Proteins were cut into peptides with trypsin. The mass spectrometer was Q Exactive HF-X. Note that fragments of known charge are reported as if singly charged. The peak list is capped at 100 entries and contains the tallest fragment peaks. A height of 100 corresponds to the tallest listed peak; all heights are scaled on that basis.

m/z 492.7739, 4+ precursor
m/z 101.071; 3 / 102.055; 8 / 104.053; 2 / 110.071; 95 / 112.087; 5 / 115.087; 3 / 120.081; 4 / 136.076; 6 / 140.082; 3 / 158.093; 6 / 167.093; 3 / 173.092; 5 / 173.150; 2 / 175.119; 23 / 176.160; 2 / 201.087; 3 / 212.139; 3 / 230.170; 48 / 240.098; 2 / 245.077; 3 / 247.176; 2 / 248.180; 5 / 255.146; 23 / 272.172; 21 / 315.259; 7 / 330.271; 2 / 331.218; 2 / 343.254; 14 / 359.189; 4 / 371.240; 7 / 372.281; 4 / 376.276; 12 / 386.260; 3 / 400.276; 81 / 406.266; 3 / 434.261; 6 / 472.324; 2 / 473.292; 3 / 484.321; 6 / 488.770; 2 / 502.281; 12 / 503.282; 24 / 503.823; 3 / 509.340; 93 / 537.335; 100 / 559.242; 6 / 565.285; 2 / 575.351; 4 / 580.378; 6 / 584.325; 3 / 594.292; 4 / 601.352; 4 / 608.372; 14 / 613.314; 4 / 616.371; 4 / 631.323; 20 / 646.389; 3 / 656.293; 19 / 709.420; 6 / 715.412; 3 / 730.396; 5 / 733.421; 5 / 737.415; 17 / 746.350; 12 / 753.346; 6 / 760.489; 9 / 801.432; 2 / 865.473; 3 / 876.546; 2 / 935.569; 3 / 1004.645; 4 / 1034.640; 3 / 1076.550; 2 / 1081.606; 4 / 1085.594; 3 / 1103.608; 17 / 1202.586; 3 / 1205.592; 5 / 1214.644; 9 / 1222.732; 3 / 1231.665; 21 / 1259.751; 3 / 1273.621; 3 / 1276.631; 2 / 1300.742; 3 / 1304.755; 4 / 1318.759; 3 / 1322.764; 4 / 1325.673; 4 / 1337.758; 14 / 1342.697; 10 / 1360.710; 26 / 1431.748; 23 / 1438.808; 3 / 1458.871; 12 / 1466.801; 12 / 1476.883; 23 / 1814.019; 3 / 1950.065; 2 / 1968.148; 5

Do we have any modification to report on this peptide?
Yes. Modification entry: a TMT 6/10/11-plex tag on the N-terminus and a TMT 6/10/11-plex tag on K7.

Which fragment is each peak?
mz,ion
101.071,Q immonium
102.055,E immonium
104.053,M immonium
110.071,H immonium
112.087,R-NH3 immonium
158.093,y1-NH3
173.092,internal-AE-CO
175.119,y1
201.087,internal-AE
230.170,intact tag
245.077,internal-DE
255.146,y2-NH3
272.172,y2
315.259,a1
343.254,b1
371.240,y3
372.281,a2
400.276,b2
473.292,internal-K[+229.1629]D
502.281,y4
509.340,a3
537.335,b3
580.378,a4
601.352,internal-QK[+229.1629]D
608.372,b4
613.314,y5-H2O
631.323,y5
709.420,a5
730.396,internal-EQK[+229.1629]D
737.415,b5
746.350,y6
865.473,b6
1085.594,y7-H2O
1103.608,y7
1214.644,y8-NH3
1222.732,b7
1231.665,y8
1337.758,b8
1342.697,y9-H2O
1360.710,y9
1431.748,y10
1438.808,a9
1466.801,b9

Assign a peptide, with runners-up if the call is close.
* [+229.1629]-LGHAEQK[+229.1629]DEMVPR, 0.99

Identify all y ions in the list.
y1, y2, y3, y4, y5, y6, y7, y8, y9 and y10.